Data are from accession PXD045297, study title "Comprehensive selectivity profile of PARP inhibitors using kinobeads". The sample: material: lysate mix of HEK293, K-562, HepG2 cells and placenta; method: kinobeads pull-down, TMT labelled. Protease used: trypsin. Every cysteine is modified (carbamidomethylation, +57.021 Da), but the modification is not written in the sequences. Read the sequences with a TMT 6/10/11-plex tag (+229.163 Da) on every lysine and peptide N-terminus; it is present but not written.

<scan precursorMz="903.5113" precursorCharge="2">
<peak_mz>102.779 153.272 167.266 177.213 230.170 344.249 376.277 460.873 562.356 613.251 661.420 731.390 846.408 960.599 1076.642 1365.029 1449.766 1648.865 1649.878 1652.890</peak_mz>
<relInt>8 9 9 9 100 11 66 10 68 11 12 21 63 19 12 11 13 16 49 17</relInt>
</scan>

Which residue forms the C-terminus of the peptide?
K = lysine.

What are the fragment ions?
376.277 = y1 | 562.356 = y2 | 661.420 = y3 | 960.599 = y6 | 731.390 = b4 | 846.408 = b5 | 230.170 = tag ion

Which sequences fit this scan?
RTEDDSLVVWK (0.99)